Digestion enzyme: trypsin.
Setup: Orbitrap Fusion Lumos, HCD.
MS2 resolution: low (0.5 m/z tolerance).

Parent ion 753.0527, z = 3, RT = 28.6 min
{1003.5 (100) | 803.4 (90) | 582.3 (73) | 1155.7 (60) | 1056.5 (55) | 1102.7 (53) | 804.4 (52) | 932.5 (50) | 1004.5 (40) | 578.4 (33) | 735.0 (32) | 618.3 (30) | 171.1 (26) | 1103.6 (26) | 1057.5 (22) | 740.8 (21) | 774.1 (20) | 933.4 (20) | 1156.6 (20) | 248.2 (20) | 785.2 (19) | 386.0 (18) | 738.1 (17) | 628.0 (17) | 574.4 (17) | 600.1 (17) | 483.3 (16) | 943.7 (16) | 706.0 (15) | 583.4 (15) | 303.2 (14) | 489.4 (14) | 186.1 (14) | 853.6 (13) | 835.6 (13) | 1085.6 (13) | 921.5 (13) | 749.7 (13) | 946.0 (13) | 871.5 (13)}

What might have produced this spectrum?
PSGLQVSTTGQVVAEGQESVQR - 99%

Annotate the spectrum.
303.2 = y_2 | 483.3 = b_5 | 489.4 = y_4 | 578.4 = b_12²⁺ | 582.3 = b_6 | 583.4 = b_6 13C | 618.3 = y_5 | 628.0 = b_13²⁺ | 803.4 = y_7 | 804.4 = y_7 13C | 871.5 = b_9 | 932.5 = y_8 | 933.4 = y_8 13C | 1003.5 = y_9 | 1004.5 = y_9 13C | 1056.5 = b_11 | 1057.5 = b_11 13C | 1102.7 = y_10 | 1103.6 = y_10 13C | 1155.7 = b_12 | 1156.6 = b_12 13C